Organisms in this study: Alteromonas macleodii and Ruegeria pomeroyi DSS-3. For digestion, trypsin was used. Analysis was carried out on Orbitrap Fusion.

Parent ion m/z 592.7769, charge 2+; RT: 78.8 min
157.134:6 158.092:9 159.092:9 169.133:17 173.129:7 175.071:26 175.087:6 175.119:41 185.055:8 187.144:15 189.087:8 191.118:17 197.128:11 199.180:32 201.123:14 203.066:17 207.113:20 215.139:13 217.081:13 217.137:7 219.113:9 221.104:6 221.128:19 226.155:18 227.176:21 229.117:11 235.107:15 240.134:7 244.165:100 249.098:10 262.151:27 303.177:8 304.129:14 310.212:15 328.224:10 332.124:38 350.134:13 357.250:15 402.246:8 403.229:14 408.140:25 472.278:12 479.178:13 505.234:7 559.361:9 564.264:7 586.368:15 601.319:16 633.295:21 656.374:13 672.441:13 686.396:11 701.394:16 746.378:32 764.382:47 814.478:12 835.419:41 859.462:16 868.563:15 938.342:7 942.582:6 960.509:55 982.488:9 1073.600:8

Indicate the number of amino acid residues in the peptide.
Residues: 10.

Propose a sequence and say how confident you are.
DSFAYEDLPK
Estimated confidence: 99%

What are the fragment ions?
  175.071 a2
  185.055 b2-H2O
  203.066 b2
  226.155 y2-H2O
  244.165 y2
  332.124 b3-H2O
  350.134 b3
  357.250 y3
  408.140 internal YED
  472.278 y4
  479.178 internal AYED
  601.319 y5
  746.378 y6-H2O
  764.382 y6
  835.419 y7
  982.488 y8

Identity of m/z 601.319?
m/z 601.319 corresponds to y5, i.e. the last 5 residues (EDLPK), charge 1+.

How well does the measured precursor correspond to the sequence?
theoretical_mz=592.7771; error=-0.4 ppm.

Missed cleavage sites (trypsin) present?
Zero.